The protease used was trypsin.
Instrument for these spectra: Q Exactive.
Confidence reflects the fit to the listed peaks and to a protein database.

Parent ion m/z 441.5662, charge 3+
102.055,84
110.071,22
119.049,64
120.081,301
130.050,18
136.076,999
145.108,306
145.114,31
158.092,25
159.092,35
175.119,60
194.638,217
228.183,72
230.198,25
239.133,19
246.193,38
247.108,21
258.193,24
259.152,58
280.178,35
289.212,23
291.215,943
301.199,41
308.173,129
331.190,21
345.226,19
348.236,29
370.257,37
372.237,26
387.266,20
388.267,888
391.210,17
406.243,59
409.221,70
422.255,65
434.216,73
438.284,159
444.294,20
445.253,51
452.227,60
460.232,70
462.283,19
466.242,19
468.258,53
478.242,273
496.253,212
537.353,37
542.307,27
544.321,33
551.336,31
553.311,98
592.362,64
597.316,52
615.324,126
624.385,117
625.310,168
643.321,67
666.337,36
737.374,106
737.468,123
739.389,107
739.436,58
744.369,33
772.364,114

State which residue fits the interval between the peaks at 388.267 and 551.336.
The step is 163.069; tyrosine (Y) has residue mass 163.063 and matches it.

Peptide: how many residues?
8 residues long.

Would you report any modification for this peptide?
Yes, it carries an iTRAQ 4-plex tag on the N-terminus and an iTRAQ 4-plex tag on K8.

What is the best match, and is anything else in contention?
#1 (itraq4)-YTSFEYPK(itraq4) - 99%

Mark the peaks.
291.22 (y1) | 388.27 (y2) | 194.64 (y2^2+) | 551.34 (y3) | 308.17 (b1) | 409.22 (b2) | 496.25 (b3) | 643.32 (b4) | 772.36 (b5) | 370.26 (y2-18) | 391.21 (b2-18) | 478.24 (b3-18) | 625.31 (b4-18) | 280.18 (a1) | 468.26 (a3) | 615.32 (a4) | 744.37 (a5) | 102.06 (immonium E) | 120.08 (immonium F) | 136.08 (immonium Y) | 145.11 (tag ion)

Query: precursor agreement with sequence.
Error in ppm: -2.3 (calculated m/z 441.5672).

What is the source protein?
Beta-2-glycoprotein 1 (Apoh, Q01339), residues 97 to 104; it is shared, with other genes numbering 1.

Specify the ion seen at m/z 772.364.
m/z 772.364 is assigned as b5, that is, the first 5 residues (YTSFE), charge 1+.

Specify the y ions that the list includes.
y1, y2 and y3.